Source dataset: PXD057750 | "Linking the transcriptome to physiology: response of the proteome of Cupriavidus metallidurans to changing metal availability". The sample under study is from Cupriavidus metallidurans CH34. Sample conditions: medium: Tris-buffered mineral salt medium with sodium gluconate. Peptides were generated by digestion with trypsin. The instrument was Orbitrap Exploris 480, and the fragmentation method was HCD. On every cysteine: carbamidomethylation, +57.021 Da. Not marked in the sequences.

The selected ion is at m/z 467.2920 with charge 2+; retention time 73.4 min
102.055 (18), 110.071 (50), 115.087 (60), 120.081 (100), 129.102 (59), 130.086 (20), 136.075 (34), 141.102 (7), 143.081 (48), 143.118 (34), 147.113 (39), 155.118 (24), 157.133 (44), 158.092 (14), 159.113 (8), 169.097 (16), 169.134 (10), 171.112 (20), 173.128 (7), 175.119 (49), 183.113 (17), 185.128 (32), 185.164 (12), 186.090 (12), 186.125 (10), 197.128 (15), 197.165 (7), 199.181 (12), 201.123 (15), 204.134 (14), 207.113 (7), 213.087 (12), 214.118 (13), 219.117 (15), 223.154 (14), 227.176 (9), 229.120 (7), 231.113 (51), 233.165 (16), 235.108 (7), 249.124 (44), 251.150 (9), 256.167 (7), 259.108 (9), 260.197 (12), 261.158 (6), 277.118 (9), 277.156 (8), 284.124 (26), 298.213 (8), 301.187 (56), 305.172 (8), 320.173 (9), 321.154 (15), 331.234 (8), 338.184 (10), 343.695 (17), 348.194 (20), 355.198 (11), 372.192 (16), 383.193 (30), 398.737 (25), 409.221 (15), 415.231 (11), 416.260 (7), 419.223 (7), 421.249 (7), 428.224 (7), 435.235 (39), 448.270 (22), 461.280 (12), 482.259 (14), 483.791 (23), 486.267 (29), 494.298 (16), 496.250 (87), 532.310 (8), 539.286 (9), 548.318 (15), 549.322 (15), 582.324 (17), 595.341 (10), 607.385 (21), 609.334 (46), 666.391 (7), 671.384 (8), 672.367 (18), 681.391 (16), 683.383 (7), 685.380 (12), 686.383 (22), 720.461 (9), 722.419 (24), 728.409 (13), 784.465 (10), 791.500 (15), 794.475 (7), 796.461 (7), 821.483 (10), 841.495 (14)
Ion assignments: 147.113 (y1), 260.197 (y2), 331.234 (y3), 494.298 (y4), 607.385 (y5), 720.461 (y6), 791.500 (y7), 143.081 (b2), 214.118 (b3), 129.102 (y1-H2O), 130.086 (y1-NH3), 115.087 (a2), 186.125 (a3), 136.075 (Imm-Y)
Leading candidate: AAAILYAIK (99%)
Mods: none
Theoretical neutral mass: 932.5695 Da
Mass error: -0.1 ppm
Intensity explained: 19%
Species: Cupriavidus metallidurans
Order not fixed by the main ion series: none